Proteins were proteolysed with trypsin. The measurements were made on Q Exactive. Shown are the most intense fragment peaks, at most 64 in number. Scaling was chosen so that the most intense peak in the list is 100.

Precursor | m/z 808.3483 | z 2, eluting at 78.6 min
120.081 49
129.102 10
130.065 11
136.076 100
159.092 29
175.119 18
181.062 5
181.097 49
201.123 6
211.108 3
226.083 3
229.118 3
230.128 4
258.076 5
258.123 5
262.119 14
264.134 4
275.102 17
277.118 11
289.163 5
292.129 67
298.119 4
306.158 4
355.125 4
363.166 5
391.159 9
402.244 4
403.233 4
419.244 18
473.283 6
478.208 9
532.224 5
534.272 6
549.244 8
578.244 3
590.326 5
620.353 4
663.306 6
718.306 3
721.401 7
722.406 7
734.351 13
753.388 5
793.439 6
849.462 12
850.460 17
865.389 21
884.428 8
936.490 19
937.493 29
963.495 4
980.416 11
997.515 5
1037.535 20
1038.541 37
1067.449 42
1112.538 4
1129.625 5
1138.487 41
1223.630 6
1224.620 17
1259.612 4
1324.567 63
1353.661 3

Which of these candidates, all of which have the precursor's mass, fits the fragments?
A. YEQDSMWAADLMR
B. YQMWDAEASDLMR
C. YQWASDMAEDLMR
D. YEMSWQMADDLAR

It is C, YQWASDMAEDLMR. Matching b and y ions: 4 for A, 6 for B, 13 for C and 1 for D.

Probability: 99%
Fragment annotation:
mz,ion
136.076,Y immonium
159.092,W immonium
175.119,y1
201.123,internal DL-CO
229.118,internal DL
230.128,internal WA-CO
258.123,internal WA
264.134,a2
275.102,b2-NH3
292.129,b2
306.158,y2
419.244,y3
478.208,b3
532.224,b4-NH3
534.272,y4
549.244,b4
718.306,y12-NH3^2+
734.351,y6
865.389,y7
980.416,y8
1067.449,y9
1138.487,y10
1324.567,y11
Probably co-isolated: GGFEWTSGATFALNR, 2+, precursor 807.39. Ions: b3 262.119, y2 289.163, b4 391.159, y3 402.244, y4 473.283, y5 620.353, y6 721.401, y8 849.462, y9 936.490, y10 1037.535